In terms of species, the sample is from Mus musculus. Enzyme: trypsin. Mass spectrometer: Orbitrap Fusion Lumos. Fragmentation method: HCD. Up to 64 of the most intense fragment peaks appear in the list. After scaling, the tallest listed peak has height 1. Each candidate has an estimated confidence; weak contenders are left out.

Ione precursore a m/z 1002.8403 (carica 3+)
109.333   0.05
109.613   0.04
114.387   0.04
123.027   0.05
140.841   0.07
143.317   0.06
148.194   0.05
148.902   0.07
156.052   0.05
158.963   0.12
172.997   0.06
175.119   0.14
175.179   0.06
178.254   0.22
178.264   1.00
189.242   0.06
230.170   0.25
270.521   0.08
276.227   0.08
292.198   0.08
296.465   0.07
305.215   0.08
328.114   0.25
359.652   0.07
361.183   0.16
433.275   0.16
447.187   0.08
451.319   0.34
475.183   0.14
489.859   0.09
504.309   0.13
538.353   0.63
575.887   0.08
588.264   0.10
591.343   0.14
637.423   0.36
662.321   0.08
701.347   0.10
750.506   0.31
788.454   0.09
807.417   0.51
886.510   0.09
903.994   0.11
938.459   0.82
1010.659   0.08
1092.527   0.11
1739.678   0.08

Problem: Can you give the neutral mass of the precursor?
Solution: The m/z less the proton mass (1.00728), all multiplied by 3, is 3005.499 Da.

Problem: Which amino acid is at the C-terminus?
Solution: Lysine, symbol K.

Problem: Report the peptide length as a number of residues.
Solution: Length: 23 residues.

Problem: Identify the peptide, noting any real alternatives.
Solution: [TMTpro]-QASSEMPGC[Carbamidomethyl]TGGTTPDDFILVSK[TMTpro]
Probability correct: 0.99

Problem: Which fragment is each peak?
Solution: 305.215 -> intact tag, 328.114 -> internal-PDD, 433.275 -> b1+, 451.319 -> y1+, 475.183 -> internal-PDDF, 504.309 -> b2+, 538.353 -> y2+, 588.264 -> internal-PDDFI, 591.343 -> b3+, 637.423 -> y3+, 701.347 -> internal-PDDFIL, 750.506 -> y4+, 807.417 -> b5+, 938.459 -> b6+, 1010.659 -> y6+, 1092.527 -> b8+

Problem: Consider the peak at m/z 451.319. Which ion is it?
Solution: The ion y1+ gives the peak at m/z 451.319; it corresponds to the last residue (K), charge 1+.